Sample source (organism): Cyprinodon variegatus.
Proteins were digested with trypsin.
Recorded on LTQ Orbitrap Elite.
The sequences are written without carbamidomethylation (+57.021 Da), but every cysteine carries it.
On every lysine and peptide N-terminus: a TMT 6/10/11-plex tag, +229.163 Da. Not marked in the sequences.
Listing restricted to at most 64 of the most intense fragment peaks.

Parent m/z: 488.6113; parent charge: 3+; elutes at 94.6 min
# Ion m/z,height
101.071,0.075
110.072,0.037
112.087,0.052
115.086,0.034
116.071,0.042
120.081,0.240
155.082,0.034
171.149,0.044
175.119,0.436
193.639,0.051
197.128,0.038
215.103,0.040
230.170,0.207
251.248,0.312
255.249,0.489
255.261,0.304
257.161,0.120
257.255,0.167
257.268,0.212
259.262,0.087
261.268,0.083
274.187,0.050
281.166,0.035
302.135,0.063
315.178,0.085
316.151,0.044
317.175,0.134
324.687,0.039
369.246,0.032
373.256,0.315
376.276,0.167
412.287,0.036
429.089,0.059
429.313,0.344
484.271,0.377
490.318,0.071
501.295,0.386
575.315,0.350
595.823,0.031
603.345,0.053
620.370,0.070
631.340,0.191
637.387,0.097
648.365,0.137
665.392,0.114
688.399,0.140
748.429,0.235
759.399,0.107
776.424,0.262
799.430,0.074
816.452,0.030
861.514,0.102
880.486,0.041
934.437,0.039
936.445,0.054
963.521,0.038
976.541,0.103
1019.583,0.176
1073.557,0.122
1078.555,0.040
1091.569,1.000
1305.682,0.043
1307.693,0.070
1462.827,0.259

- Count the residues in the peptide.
  Residue count: 10.

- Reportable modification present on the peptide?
  Modifications to report: none.

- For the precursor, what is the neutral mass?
  In daltons, 1462.812, from (m/z − 1.00728) × 3.

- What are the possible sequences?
  RDFQLSDVVR
Assignment confidence: 0.99
Runners-up: -

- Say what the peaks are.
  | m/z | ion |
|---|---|
| 175.12 | y1 |
| 274.19 | y2 |
| 373.26 | y3 |
| 575.32 | y5 |
| 688.40 | y6 |
| 816.45 | y7 |
| 963.52 | y8 |
| 1078.56 | y9 |
| 193.64 | b1 2+ |
| 501.30 | b2 |
| 648.37 | b3 |
| 324.69 | b3 2+ |
| 776.42 | b4 |
| 976.54 | b6 |
| 1091.57 | b7 |
| 595.82 | b8 2+ |
| 257.16 | y2-NH3 |
| 799.43 | y7-NH3 |
| 484.27 | b2-NH3 |
| 631.34 | b3-NH3 |
| 759.40 | b4-NH3 |
| 1073.56 | b7-H2O |
| 620.37 | a3 |
| 748.43 | a4 |
| 215.10 | internal DV |
| 302.14 | internal SDV |
| 316.15 | internal LSD |
| 101.07 | imm. Q |
| 112.09 | imm. R-NH3 |
| 120.08 | imm. F |
| 230.17 | cleaved tag |

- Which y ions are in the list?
  y1, y2, y3, y5, y6, y7, y8 and y9.